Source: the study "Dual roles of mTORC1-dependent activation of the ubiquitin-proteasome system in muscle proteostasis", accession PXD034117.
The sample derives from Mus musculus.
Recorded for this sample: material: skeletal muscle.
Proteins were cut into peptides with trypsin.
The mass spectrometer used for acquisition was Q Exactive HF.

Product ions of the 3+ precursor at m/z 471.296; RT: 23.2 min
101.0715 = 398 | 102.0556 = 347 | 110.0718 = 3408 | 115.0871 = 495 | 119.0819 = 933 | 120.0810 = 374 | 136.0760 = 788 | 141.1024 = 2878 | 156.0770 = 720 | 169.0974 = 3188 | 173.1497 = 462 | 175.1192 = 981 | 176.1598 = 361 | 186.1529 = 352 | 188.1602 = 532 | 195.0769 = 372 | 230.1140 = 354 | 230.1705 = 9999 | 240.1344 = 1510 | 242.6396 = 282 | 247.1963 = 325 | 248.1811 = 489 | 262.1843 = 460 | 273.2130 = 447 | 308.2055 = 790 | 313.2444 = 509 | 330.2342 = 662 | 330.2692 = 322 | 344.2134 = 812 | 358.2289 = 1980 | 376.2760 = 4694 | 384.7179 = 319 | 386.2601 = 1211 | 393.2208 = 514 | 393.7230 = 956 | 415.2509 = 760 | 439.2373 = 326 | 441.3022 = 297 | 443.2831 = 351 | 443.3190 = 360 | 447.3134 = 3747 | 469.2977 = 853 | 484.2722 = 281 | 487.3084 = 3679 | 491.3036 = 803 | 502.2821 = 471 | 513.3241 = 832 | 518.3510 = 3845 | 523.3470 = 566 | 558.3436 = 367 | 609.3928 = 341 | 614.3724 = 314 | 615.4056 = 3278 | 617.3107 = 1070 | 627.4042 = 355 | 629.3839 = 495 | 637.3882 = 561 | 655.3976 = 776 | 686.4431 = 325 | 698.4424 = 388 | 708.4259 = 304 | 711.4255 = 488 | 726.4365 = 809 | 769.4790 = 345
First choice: EK[+229.1629]PAAAPAAK[+229.1629]
P(correct): 99%
Runners-up: none
PTMs: a TMT 6/10/11-plex tag on K2 and a TMT 6/10/11-plex tag on K10
Formula: C58[13C]8H112N14[15N]2O17
Theoretical neutral mass: 1410.8600 Da
Explained intensity: 51%
Protein: Titin (Ttn, A2ASS6)
Position in protein: 9325-9334
Species: Mus musculus
Neutral mass: 1410.866 Da
Stretches of unproven order: E1-K2, P3-A4
Assigned peaks: 376.2760 (y1) | 447.3134 (y2) | 518.3510 (y3) | 615.4056 (y4) | 308.2055 (y4 2+) | 686.4431 (y5) | 487.3084 (b2) | 655.3976 (b4) | 726.4365 (b5) | 469.2977 (b2-H2O) | 637.3882 (b4-H2O) | 708.4259 (b5-H2O) | 102.0556 (a1) | 627.4042 (a4) | 698.4424 (a5) | 240.1344 (int. PAA) | 230.1705 (intact tag)